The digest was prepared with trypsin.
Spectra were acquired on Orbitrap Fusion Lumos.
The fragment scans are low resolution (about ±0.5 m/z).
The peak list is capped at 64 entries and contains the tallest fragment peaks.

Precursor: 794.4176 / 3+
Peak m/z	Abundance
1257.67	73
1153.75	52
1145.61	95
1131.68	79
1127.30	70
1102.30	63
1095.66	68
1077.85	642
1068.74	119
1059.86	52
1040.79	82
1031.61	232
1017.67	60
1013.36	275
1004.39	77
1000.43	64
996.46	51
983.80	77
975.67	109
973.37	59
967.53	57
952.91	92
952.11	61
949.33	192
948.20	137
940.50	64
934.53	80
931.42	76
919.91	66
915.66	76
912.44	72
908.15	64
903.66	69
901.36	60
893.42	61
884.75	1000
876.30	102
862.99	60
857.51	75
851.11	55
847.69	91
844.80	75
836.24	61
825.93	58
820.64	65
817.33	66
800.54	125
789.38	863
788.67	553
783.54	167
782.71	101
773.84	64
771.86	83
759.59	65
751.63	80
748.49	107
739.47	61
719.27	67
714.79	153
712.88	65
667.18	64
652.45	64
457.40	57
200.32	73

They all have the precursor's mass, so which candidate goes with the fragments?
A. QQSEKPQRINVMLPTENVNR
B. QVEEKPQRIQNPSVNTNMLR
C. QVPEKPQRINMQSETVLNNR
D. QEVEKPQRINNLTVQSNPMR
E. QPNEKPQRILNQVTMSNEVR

B, that is, QVEEKPQRIQNPSVNTNMLR.

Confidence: confident, 99%
Assignments: 748.49 (y6) | 771.86 (y13 2+) | 788.67 (prec-H2O 3+) | 836.24 (y14 2+) | 847.69 (y7) | 884.75 (y15 2+) | 934.53 (y8) | 1013.36 (y17 2+) | 1031.61 (y9) | 1068.74 (y18-H2O 2+) | 1077.85 (y18 2+) | 1127.30 (y19 2+) | 1145.61 (y10)